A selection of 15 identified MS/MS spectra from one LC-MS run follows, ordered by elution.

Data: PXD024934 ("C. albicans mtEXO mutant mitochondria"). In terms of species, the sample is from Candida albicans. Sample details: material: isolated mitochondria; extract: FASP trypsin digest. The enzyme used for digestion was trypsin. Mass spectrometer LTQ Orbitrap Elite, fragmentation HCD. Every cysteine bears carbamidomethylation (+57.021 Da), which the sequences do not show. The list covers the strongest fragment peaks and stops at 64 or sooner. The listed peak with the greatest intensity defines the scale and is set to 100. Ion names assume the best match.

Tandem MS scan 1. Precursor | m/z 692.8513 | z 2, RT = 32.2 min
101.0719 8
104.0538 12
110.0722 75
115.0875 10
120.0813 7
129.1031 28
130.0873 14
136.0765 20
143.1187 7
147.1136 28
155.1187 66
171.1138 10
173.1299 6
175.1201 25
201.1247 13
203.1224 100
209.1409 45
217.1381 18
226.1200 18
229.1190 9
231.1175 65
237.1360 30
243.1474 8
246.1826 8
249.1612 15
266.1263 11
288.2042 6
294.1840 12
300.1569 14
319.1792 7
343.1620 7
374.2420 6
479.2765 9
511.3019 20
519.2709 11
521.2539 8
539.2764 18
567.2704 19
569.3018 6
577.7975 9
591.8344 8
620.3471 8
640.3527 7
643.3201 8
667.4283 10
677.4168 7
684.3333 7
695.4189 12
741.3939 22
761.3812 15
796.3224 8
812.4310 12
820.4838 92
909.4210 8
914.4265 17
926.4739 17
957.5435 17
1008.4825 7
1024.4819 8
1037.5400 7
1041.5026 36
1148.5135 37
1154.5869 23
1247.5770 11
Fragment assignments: {"101.0719": "Imm-Q", "104.0538": "Imm-M", "110.0722": "Imm-H", "129.1031": "y(1)-H2O", "130.0873": "y(1)-NH3", "147.1136": "y(1)", "201.1247": "ID-CO internal", "203.1224": "a(2)", "229.1190": "ID internal", "231.1175": "b(2)", "246.1826": "y(2)", "266.1263": "HQ internal", "343.1620": "IDN internal", "374.2420": "y(3)", "511.3019": "y(4)", "521.2539": "y(9)++", "577.7975": "y(10)++", "643.3201": "y(11)++", "684.3333": "precursor-NH3++", "741.3939": "y(6)", "812.4310": "y(7)", "926.4739": "y(8)", "1024.4819": "y(9)-NH3", "1041.5026": "y(9)", "1154.5869": "y(10)"}
Assignment: VMIDNATEHQVK
Estimated probability: 99%
Chemical formula: C58H97N17O20S
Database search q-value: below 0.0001

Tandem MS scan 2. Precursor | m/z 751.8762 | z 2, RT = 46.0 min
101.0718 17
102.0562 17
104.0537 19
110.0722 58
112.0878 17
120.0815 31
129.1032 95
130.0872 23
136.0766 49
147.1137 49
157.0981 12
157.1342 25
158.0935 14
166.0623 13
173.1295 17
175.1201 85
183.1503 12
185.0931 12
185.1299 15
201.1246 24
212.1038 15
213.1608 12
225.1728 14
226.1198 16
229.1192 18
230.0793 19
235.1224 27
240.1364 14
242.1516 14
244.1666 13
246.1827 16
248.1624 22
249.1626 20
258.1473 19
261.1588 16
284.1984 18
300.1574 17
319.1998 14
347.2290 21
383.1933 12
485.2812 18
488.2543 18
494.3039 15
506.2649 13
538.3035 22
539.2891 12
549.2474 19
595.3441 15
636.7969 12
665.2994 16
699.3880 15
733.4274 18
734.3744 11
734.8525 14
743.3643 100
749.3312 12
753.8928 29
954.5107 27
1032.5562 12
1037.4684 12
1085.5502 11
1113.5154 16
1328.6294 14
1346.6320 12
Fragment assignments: {"101.0718": "Imm-Q", "102.0562": "Imm-E", "104.0537": "Imm-M", "112.0878": "Imm-R-NH3", "158.0935": "y(1)-NH3", "175.1201": "y(1)", "494.3039": "b(4)-NH3", "549.2474": "y(4)", "743.3643": "precursor-NH3++", "749.3312": "y(6)", "954.5107": "b(8)", "1085.5502": "b(9)", "1328.6294": "b(11)", "1346.6320": "y(11)"}
Assignment: RLQLNEAEMNER
Estimated probability: 90%
Chemical formula: C60H103N21O22S
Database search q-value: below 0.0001

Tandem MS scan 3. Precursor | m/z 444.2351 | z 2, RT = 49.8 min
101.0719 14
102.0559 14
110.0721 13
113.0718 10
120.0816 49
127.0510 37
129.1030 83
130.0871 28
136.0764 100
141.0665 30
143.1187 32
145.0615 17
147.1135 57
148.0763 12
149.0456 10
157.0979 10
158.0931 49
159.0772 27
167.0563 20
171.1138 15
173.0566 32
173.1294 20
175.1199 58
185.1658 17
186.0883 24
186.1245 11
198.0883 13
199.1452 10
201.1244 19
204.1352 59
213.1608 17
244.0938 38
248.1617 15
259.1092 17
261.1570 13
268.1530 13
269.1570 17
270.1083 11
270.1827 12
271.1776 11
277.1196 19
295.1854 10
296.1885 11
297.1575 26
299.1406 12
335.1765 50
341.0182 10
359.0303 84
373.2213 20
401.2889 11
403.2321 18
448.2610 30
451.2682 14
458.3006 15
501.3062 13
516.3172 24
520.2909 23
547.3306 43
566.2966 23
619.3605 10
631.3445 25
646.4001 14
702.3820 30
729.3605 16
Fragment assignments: {"158.0931": "a(2)", "175.1199": "y(1)", "186.0883": "b(2)", "403.2321": "y(3)", "516.3172": "y(4)", "631.3445": "y(5)", "702.3820": "y(6)"}
Assignment: NAADILDR
Estimated probability: 90%
Chemical formula: C36H62N12O14
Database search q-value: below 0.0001

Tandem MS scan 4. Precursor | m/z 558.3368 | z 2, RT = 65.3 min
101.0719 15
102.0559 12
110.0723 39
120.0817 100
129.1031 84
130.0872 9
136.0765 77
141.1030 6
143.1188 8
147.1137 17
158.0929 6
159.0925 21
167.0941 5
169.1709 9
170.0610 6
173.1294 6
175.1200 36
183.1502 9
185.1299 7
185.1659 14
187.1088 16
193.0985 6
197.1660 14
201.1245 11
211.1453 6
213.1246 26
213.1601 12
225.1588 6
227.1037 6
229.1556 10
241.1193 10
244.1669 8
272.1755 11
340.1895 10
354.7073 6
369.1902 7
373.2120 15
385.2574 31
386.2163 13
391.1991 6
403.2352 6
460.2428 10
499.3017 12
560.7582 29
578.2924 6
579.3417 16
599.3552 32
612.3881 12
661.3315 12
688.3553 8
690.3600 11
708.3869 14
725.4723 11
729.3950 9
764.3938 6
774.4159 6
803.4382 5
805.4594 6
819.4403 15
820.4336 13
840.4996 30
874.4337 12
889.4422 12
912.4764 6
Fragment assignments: {"120.0817": "Imm-F", "158.0929": "y(1)-NH3", "175.1200": "y(1)", "369.1902": "y(3)-NH3", "386.2163": "y(3)", "391.1991": "b(3)", "499.3017": "y(4)", "599.3552": "b(5)-H2O", "612.3881": "y(5)", "725.4723": "y(6)", "840.4996": "y(7)"}
Assignment: FKDLLLPNR
Estimated probability: 98%
Chemical formula: C52H86N14O13
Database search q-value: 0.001

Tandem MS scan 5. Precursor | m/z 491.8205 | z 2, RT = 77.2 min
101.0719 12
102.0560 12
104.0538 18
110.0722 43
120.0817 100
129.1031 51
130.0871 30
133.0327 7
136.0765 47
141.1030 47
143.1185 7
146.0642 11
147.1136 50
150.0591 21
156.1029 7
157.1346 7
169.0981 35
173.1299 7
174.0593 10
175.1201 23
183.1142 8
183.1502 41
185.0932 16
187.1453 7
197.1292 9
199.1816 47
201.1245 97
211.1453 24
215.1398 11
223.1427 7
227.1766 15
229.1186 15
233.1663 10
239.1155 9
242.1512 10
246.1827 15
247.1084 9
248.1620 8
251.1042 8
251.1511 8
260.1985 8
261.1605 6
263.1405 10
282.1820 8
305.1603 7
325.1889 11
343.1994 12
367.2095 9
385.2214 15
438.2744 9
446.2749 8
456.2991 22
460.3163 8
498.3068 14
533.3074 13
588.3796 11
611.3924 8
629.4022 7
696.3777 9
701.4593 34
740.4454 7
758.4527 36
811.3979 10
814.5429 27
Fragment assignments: {"101.0719": "Imm-Q", "129.1031": "y(1)-H2O", "130.0871": "y(1)-NH3", "141.1030": "a(2)", "147.1136": "y(1)", "169.0981": "b(2)", "246.1827": "y(2)", "282.1820": "b(3)", "325.1889": "LQT-H2O internal", "343.1994": "LQT internal", "456.2991": "y(8)++", "460.3163": "y(4)", "588.3796": "y(5)", "701.4593": "y(6)", "814.5429": "y(7)"}
Assignment: APLLQTIVK
Estimated probability: 99%
Chemical formula: C46H83N11O12
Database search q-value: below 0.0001

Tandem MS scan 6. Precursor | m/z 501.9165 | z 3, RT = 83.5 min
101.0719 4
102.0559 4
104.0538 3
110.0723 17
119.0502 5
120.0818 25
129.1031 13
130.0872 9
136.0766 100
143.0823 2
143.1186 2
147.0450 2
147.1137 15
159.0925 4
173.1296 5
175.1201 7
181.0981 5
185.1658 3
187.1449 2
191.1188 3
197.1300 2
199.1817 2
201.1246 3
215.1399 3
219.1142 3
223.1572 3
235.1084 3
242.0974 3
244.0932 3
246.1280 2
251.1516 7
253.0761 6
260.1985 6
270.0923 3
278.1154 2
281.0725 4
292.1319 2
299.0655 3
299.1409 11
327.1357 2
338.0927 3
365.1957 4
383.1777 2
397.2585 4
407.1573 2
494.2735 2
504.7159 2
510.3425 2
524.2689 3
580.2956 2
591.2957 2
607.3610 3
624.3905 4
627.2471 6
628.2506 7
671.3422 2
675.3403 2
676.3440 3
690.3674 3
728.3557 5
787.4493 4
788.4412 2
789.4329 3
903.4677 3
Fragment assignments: {"101.0719": "Imm-Q", "110.0723": "Imm-H", "120.0818": "Imm-F", "129.1031": "y(1)-H2O", "130.0872": "y(1)-NH3", "136.0766": "Imm-Y", "147.1137": "y(1)", "223.1572": "LH-CO internal", "244.0932": "QD internal", "251.1516": "LH internal", "260.1985": "y(2)", "278.1154": "YN internal", "292.1319": "YQ internal", "299.1409": "a(2)", "327.1357": "b(2)", "365.1957": "NLH internal", "397.2585": "y(3)", "407.1573": "YQD internal", "510.3425": "y(4)", "607.3610": "y(5)-NH3", "624.3905": "y(5)", "787.4493": "y(6)"}
Assignment: YYQDFYNLHIK
Estimated probability: 99%
Chemical formula: C73H98N16O19
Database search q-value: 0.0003

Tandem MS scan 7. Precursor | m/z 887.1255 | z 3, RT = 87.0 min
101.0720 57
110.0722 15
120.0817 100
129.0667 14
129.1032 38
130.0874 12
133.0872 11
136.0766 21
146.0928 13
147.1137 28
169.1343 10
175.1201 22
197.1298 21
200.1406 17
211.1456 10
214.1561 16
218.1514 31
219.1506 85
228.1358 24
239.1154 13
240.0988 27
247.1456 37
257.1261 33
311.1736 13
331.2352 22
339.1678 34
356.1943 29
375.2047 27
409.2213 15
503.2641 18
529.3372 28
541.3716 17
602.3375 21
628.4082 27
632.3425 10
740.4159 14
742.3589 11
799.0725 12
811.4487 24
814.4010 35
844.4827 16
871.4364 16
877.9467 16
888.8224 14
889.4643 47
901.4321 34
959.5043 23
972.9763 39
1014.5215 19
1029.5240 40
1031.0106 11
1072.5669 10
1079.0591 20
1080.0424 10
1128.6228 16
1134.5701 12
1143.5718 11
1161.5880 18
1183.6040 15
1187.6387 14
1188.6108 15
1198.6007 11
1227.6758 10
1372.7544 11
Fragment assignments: {"101.0720": "Imm-Q", "120.0817": "Imm-F", "129.1032": "y(1)-H2O", "130.0874": "y(1)-NH3", "147.1137": "y(1)", "200.1406": "y(2)-H2O", "211.1456": "PI internal", "218.1514": "y(2)", "219.1506": "a(2)", "228.1358": "VQ internal", "247.1456": "b(2)", "257.1261": "QQ internal", "331.2352": "y(3)", "356.1943": "VQQ internal", "375.2047": "b(3)", "503.2641": "b(4)", "541.3716": "y(5)", "602.3375": "b(5)", "628.4082": "y(6)", "844.4827": "y(8)", "871.4364": "y(16)-NH3++", "959.5043": "y(9)", "972.9763": "y(18)++", "1079.0591": "y(20)++", "1134.5701": "y(21)-NH3++", "1187.6387": "y(11)", "1198.6007": "y(22)-NH3++", "1372.7544": "y(13)"}
Assignment: FVQQVIGEQEEGKDIDTDSPIIAK
Estimated probability: 99%
Chemical formula: C116H187N29O42
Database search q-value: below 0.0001

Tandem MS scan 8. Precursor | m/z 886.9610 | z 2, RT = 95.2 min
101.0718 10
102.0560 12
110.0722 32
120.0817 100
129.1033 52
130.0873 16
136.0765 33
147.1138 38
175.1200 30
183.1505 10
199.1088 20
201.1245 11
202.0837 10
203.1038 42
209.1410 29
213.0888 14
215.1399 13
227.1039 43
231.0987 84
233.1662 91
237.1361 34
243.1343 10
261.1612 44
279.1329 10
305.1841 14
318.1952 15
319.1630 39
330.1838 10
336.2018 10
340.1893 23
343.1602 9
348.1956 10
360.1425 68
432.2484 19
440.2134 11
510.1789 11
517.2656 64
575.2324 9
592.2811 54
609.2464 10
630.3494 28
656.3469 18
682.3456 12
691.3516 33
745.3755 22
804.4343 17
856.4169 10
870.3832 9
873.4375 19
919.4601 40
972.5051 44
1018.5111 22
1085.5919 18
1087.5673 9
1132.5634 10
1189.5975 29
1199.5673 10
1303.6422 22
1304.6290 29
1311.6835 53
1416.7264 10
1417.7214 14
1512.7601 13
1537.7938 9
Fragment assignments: {"101.0718": "Imm-Q", "102.0560": "Imm-E", "120.0817": "Imm-F", "129.1033": "y(1)-H2O", "130.0873": "y(1)-NH3", "147.1138": "y(1)", "201.1245": "y(2)-NH3", "233.1662": "a(2)", "261.1612": "b(2)", "305.1841": "y(3)", "330.1838": "b(3)-H2O", "340.1893": "PEI internal", "343.1602": "VQD internal", "348.1956": "b(3)", "517.2656": "y(5)", "630.3494": "y(6)", "656.3469": "y(12)++", "682.3456": "PEIVQD internal", "745.3755": "y(7)", "856.4169": "y(8)-NH3", "873.4375": "y(8)", "972.5051": "y(9)", "1085.5919": "y(10)", "1311.6835": "y(12)", "1512.7601": "y(14)"}
Assignment: FISNPEIVQDLPDSAK
Estimated probability: 99%
Chemical formula: C79H125N19O27
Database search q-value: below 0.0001

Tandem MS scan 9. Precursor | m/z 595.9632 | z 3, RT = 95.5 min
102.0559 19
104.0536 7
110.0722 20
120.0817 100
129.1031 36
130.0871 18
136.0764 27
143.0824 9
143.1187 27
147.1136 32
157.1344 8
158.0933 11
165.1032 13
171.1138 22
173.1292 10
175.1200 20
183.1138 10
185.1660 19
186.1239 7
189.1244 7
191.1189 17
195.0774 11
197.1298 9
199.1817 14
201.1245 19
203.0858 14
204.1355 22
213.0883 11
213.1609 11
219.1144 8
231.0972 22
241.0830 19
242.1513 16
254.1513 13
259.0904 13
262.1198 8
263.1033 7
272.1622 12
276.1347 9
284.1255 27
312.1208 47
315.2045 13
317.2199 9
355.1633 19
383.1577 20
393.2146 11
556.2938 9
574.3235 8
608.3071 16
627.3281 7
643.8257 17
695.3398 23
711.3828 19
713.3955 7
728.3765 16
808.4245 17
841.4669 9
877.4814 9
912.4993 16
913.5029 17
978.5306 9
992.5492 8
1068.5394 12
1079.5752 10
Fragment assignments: {"102.0559": "a(1)", "110.0722": "Imm-H", "120.0817": "Imm-F", "129.1031": "y(1)-H2O", "130.0871": "y(1)-NH3", "147.1136": "y(1)", "186.1239": "y(2)-H2O", "204.1355": "y(2)", "231.0972": "a(2)", "241.0830": "b(2)-H2O", "242.1513": "AAV internal", "312.1208": "b(3)-H2O", "317.2199": "y(3)", "383.1577": "b(4)-H2O", "574.3235": "y(5)", "608.3071": "y(10)++", "643.8257": "y(11)++", "711.3828": "y(6)", "1068.5394": "y(9)"}
Assignment: EEAAVAFDELHQELGK
Estimated probability: 99%
Chemical formula: C78H120N20O28
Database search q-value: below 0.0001
Further peaks fit a co-eluting peptide: ISALIYEEVR (2+, m/z 596.83): y(1) 175.1200, b(2) 201.1245, b(3) 272.1622, y(5) 695.3398, y(6) 808.4245, y(8) 992.5492, y(9) 1079.5752

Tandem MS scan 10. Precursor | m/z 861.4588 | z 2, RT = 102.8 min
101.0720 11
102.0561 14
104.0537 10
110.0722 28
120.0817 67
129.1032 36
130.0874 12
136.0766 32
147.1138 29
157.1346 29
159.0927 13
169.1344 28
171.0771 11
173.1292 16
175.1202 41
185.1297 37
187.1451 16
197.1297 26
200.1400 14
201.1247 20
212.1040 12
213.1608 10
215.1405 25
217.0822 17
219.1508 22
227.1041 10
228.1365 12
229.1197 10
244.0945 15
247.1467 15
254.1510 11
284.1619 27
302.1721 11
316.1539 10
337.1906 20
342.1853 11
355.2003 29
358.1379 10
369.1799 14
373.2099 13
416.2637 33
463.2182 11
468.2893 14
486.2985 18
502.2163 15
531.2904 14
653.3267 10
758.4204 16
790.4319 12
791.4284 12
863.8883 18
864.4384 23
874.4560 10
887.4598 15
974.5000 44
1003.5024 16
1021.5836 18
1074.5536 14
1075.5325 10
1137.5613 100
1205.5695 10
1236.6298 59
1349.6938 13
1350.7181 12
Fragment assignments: {"101.0720": "Imm-Q", "102.0561": "Imm-E", "136.0766": "Imm-Y", "157.1346": "a(2)", "175.1202": "y(1)", "185.1297": "b(2)", "254.1510": "b(3)-H2O", "284.1619": "LST-H2O internal", "302.1721": "LST internal", "355.2003": "b(4)-H2O", "373.2099": "b(4)", "416.2637": "y(3)", "468.2893": "b(5)-H2O", "486.2985": "b(5)", "531.2904": "y(4)", "758.4204": "y(6)", "887.4598": "y(7)", "974.5000": "y(8)", "1137.5613": "y(9)", "1236.6298": "y(10)"}
Assignment: ALSTLVYSENIDLQR
Estimated probability: 99%
Chemical formula: C75H124N20O26
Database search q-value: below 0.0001

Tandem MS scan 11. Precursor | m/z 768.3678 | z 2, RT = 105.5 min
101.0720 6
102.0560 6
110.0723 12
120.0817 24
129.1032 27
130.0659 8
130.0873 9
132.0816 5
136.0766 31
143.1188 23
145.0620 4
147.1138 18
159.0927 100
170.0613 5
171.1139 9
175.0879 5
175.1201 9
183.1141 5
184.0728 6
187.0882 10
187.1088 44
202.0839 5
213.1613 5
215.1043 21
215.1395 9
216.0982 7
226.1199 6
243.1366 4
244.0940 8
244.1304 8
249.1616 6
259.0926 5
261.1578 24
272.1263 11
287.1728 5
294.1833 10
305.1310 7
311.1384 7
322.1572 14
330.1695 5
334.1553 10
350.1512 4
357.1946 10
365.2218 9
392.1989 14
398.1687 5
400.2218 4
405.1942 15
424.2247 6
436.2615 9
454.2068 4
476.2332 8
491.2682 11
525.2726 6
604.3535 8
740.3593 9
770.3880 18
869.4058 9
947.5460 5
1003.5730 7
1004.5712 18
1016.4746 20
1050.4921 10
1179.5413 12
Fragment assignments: {"102.0560": "Imm-E", "120.0817": "Imm-F", "129.1032": "y(1)-H2O", "130.0873": "y(1)-NH3", "136.0766": "Imm-Y", "143.1188": "a(2)", "147.1138": "y(1)", "159.0927": "Imm-W", "171.1139": "b(2)", "216.0982": "TN internal", "244.1304": "y(2)-NH3", "261.1578": "y(2)", "311.1384": "YF internal", "322.1572": "WY-CO internal", "350.1512": "WY internal", "357.1946": "b(3)", "424.2247": "y(3)", "525.2726": "y(4)", "740.3593": "y(6)", "869.4058": "y(7)", "1016.4746": "y(8)", "1179.5413": "y(9)"}
Assignment: GIWYFETNTYNK
Estimated probability: 99%
Chemical formula: C73H98N16O21
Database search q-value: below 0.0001

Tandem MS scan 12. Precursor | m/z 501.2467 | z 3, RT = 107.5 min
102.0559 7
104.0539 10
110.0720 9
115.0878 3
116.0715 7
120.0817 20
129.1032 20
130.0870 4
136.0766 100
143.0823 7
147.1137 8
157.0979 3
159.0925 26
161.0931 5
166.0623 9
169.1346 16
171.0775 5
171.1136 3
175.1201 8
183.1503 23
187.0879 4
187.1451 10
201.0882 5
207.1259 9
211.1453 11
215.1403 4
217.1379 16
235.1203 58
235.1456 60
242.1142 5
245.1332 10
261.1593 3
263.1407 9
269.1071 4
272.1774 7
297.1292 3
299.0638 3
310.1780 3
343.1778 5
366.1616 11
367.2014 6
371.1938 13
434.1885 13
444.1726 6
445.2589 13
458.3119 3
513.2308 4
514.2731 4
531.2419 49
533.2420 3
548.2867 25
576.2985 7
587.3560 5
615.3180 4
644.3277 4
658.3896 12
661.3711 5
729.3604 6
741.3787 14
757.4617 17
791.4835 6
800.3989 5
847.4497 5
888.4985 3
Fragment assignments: {"102.0559": "Imm-E", "120.0817": "Imm-F", "129.1032": "y(1)-H2O", "130.0870": "y(1)-NH3", "136.0766": "Imm-Y", "147.1137": "y(1)", "161.0931": "a(2)", "171.0775": "b(2)-H2O", "242.1142": "b(3)-H2O", "310.1780": "y(2)", "367.2014": "y(3)", "514.2731": "y(4)", "615.3180": "y(5)", "729.3604": "y(6)", "800.3989": "y(7)"}
Assignment: STAAEELANTFGYK
Estimated probability: 99%
Chemical formula: C66H100N16O24
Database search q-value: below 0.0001

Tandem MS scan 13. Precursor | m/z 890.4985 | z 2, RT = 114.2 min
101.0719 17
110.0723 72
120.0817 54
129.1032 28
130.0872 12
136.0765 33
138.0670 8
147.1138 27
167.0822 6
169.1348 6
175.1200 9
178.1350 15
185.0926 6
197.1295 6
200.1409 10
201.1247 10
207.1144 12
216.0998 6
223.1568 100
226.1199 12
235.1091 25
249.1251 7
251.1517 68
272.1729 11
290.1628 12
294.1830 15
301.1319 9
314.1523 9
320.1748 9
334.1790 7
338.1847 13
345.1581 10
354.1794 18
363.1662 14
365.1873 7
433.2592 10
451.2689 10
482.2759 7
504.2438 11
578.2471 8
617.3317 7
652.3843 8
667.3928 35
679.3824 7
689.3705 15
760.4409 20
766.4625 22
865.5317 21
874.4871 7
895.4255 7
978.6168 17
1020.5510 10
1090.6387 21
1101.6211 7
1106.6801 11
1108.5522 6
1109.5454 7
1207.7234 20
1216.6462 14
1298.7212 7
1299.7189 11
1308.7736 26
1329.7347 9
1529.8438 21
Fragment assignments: {"101.0719": "Imm-Q", "110.0723": "Imm-H", "120.0817": "Imm-F", "129.1032": "y(1)-H2O", "130.0872": "y(1)-NH3", "147.1138": "y(1)", "201.1247": "IS internal", "223.1568": "a(2)", "226.1199": "PQ internal", "251.1517": "b(2)", "294.1830": "y(2)", "320.1748": "b(3)-H2O", "338.1847": "b(3)", "354.1794": "PQQ internal", "433.2592": "b(4)-H2O", "451.2689": "b(4)", "679.3824": "b(6)", "760.4409": "y(6)", "874.4871": "y(7)", "1020.5510": "b(9)", "1101.6211": "y(9)", "1216.6462": "y(10)", "1329.7347": "y(11)", "1529.8438": "y(13)"}
Assignment: HISIIDLNNPQQIFK
Estimated probability: 99%
Chemical formula: C81H130N22O23
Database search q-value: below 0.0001

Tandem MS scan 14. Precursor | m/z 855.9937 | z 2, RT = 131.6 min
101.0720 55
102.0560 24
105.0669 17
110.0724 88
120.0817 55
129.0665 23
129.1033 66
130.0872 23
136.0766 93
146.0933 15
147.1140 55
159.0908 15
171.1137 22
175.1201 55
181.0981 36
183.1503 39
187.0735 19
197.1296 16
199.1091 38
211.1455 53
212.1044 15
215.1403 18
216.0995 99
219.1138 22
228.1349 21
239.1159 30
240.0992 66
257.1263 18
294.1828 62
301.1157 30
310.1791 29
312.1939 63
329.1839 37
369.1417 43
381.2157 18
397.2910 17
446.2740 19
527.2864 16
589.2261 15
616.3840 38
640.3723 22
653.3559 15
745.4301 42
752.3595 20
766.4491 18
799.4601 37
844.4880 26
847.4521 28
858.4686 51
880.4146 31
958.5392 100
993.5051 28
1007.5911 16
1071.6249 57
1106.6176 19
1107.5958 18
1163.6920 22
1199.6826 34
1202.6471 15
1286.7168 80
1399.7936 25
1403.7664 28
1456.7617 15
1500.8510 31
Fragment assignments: {"101.0720": "Imm-Q", "102.0560": "Imm-E", "175.1201": "y(1)", "183.1503": "a(2)", "211.1455": "b(2)", "294.1828": "b(3)-H2O", "312.1939": "b(3)", "446.2740": "y(4)", "527.2864": "PTLSQ internal", "616.3840": "y(6)", "640.3723": "b(6)", "745.4301": "y(7)", "799.4601": "y(15)++", "844.4880": "y(8)", "958.5392": "y(9)", "1071.6249": "y(10)", "1199.6826": "y(11)", "1286.7168": "y(12)", "1399.7936": "y(13)", "1500.8510": "y(14)"}
Assignment: LPTLSQINVEGISALR
Estimated probability: 99%
Chemical formula: C75H131N21O24
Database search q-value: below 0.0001
Further peaks fit a co-eluting peptide: SQIFSTAADNQPTVLIQVYEGER (3+, m/z 856.10): b(2) 216.0995, b(3) 329.1839, y(6) 752.3595, y(8) 993.5051, y(12) 1403.7664

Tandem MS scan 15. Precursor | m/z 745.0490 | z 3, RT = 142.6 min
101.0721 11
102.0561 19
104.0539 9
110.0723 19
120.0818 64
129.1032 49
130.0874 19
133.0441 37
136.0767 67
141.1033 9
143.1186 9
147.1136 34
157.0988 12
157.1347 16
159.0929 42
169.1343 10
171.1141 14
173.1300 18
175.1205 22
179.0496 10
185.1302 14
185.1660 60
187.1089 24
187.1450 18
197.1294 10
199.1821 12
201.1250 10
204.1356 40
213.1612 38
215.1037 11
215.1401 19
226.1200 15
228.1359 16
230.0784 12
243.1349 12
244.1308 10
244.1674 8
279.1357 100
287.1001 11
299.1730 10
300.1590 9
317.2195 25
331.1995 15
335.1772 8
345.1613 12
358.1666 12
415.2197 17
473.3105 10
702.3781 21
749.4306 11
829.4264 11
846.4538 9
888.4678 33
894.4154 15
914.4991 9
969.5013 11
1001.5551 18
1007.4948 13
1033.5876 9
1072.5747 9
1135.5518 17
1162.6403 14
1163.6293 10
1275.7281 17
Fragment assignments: {"129.1032": "y(1)-H2O", "130.0874": "y(1)-NH3", "133.0441": "Imm-C(cam)", "147.1136": "y(1)", "157.1347": "a(2)", "159.0929": "Imm-W", "185.1302": "b(2)", "187.1089": "y(2)-NH3", "204.1356": "y(2)", "287.1001": "NDG internal", "299.1730": "LNA internal", "317.2195": "y(3)", "345.1613": "b(3)", "473.3105": "y(5)", "702.3781": "y(7)", "829.4264": "b(8)", "888.4678": "y(8)", "1001.5551": "y(9)", "1072.5747": "y(10)"}
Assignment: LACSVLNAACTALWNDGVIGK
Estimated probability: 99%
Chemical formula: C96H157N27O30S2
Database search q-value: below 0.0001